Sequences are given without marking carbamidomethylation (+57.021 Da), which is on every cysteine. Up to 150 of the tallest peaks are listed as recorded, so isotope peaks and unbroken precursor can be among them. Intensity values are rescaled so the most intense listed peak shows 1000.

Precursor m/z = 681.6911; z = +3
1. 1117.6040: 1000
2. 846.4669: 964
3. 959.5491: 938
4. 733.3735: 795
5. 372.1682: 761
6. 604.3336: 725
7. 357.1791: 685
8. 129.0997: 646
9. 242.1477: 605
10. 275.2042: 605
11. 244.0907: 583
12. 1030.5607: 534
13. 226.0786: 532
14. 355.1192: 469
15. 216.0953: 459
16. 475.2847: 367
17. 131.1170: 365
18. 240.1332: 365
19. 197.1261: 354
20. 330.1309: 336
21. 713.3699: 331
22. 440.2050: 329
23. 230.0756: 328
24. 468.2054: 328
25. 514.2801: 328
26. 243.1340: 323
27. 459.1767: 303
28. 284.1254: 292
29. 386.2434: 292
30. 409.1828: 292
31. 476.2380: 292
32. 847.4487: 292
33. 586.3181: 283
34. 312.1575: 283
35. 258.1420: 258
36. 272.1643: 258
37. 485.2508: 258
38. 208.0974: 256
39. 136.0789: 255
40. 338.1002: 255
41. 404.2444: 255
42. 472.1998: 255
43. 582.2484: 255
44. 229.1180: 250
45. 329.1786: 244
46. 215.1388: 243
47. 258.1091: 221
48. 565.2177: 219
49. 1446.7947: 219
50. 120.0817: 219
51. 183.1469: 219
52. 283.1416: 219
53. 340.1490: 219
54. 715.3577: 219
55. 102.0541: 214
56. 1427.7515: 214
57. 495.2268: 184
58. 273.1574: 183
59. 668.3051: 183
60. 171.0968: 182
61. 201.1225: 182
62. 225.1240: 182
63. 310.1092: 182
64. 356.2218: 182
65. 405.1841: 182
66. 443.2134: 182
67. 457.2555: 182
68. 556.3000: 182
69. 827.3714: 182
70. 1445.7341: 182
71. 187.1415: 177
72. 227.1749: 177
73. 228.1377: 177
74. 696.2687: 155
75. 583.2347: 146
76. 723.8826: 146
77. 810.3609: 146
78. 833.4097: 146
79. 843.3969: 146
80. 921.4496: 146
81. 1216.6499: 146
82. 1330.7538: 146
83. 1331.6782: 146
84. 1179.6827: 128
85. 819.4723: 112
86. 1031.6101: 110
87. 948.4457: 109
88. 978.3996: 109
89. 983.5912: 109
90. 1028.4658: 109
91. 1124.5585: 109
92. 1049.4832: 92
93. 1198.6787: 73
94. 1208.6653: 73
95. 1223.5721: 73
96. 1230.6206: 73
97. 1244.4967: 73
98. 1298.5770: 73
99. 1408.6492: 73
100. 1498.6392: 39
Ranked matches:
1) LQNELDNVSALLEEAEKK, probability 99%
Molecular formula: C87H147N23O33
Mass error: -0.8 ppm
Cleavages seen: 12 of 17
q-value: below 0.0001
From protein: Myosin-10 (MYH10, A0A5F9CXR1)
Position in protein: 1316-1333
Order not fixed by the main ion series: L1-Q2, N3-L5, D6-N7
Peak labels: 102.0541 -> imm E; 225.1240 -> b2-NH3; 240.1332 -> VSA-H2O internal; 242.1477 -> b2; 258.1420 -> VSA internal; 275.2042 -> y2; 329.1786 -> AEK internal; 386.2434 -> y3-H2O; 404.2444 -> y3; 443.2134 -> LEEA internal; 468.2054 -> b4-NH3; 472.1998 -> NELD internal; 475.2847 -> y4; 586.3181 -> y5-H2O; 604.3336 -> y5; 715.3577 -> y6-H2O; 733.3735 -> y6; 810.3609 -> b7-NH3; 827.3714 -> b7; 846.4669 -> y7; 959.5491 -> y8; 1030.5607 -> y9; 1117.6040 -> y10; 1198.6787 -> y11-H2O; 1216.6499 -> y11; 1427.7515 -> y13-H2O; 1445.7341 -> y13

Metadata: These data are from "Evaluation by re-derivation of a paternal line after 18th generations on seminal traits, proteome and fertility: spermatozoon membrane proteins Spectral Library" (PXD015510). Biological source: Oryctolagus cuniculus cuniculus. Sample details: strain: paternal line R; material: spermatozoa. Protein cleavage by trypsin. For these measurements the instrument was TripleTOF 5600.